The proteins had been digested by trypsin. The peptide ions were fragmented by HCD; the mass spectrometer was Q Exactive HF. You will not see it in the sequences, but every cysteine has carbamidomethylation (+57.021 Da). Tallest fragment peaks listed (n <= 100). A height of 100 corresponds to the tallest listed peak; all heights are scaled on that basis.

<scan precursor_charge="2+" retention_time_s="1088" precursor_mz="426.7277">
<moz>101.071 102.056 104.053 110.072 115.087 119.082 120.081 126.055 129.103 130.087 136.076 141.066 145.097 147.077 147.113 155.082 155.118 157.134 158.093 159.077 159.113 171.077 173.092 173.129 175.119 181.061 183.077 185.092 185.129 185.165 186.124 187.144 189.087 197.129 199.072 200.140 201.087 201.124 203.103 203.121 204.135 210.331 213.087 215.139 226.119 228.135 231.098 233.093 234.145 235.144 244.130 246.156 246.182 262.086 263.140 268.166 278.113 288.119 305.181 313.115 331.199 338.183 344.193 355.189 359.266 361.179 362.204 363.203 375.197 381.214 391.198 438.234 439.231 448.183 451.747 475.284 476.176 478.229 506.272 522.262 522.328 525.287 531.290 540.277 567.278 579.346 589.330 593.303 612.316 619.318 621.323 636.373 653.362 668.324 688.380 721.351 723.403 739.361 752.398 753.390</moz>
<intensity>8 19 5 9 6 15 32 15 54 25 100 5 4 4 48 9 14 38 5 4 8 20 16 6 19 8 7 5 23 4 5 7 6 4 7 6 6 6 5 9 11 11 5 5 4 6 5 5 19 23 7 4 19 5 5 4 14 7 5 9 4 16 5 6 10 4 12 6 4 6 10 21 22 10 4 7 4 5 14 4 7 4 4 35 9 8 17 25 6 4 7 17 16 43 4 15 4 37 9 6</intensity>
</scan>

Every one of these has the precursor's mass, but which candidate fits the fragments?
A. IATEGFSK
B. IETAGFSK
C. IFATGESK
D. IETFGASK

IATEGFSK, candidate A. b and y ions matched: 8 for A, 6 for B, 4 for C and 6 for D.

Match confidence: 99%
Peak identities: 129.103 -> y(1)-H2O | 147.113 -> y(1) | 668.324 -> y(6) | 157.134 -> a(2) | 739.361 -> y(7) | 120.081 -> immonium F | 130.087 -> y(1)-NH3 | 185.129 -> b(2) | 438.234 -> y(4) | 234.145 -> y(2) | 102.056 -> immonium E | 721.351 -> y(7)-H2O | 567.278 -> y(5) | 288.119 -> int TEG | 381.214 -> y(3) | 363.203 -> y(3)-H2O | 268.166 -> b(3)-H2O | 361.179 -> y(7)-H2O^2+